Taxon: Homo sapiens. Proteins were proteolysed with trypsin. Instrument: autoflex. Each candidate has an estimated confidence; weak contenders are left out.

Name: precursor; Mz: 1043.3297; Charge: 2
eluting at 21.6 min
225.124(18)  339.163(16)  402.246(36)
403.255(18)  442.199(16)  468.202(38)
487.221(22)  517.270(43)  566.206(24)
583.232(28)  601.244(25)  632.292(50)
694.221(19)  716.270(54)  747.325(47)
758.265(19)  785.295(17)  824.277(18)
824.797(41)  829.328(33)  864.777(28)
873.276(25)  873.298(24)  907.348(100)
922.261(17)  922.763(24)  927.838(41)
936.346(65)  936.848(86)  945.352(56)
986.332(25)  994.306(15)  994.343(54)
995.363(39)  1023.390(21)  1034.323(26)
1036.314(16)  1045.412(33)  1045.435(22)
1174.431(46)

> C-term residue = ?
Arginine (R).

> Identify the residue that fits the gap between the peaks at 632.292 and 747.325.
The residue matching the gap of 115.033 is aspartate (D), residue mass 115.027.

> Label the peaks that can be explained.
- 402.246: y3
- 517.270: y4
- 632.292: y5
- 747.325: y6
- 907.348: y7
- 922.261: y14 2+
- 601.244: b5
- 716.270: b6
- 694.221: y11-H3PO4 2+
- 873.276: y14-H3PO4 2+
- 225.124: b2-H2O
- 339.163: b3-H2O
- 468.202: b4-H2O
- 583.232: b5-H2O
- 785.295: b7-H3PO4
- 994.343: parent-H3PO4 2+
- 1034.323: parent-H2O 2+
- 922.763: y14 2+ 13C

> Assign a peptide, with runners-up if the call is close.
ELNEDDS[Phospho]T[Phospho]DC[Carbamidomethyl]DDDVQR
Confidence: 99%

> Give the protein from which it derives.
E3 ubiquitin-protein ligase RNF139 (RNF139, Q8WU17), residues 628 to 643.

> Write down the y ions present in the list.
y3, y4, y5, y6, y7 and y14.